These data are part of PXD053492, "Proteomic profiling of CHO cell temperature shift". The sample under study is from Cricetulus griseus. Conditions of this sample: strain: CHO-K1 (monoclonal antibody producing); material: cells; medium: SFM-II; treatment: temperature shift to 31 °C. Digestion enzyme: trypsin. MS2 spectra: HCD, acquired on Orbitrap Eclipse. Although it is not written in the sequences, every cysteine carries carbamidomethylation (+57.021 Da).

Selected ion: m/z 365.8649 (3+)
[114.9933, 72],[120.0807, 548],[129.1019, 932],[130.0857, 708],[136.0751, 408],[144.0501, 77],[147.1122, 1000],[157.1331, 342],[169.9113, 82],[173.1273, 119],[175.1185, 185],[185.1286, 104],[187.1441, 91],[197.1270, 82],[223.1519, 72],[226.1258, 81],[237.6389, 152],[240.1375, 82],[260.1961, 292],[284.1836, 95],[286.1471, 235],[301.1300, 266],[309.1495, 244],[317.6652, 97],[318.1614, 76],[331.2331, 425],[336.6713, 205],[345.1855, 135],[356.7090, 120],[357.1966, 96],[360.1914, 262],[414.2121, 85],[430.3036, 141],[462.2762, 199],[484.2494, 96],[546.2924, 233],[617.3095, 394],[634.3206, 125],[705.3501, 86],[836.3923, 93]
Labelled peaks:
* 120.0807 = imm F
* 129.1019 = b2++
* 130.0857 = y1-NH3
* 147.1122 = y1
* 157.1331 = int. AL-CO
* 185.1286 = int. AL
* 260.1961 = y2
* 309.1495 = b5-NH3++
* 317.6652 = b5++
* 331.2331 = y3
* 360.1914 = prec-NH3+++
* 462.2762 = y4
* 484.2494 = y8++
* 634.3206 = b5
* 836.3923 = b7
What it could be:
#1 KKDFDMALK (secure)
Modified residues: none | Elemental formula: C49H82N12O14S | Error: -6.0 ppm | Bonds covered: 6 of 8 | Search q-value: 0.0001 | Residues whose order the peaks leave open: D3-D5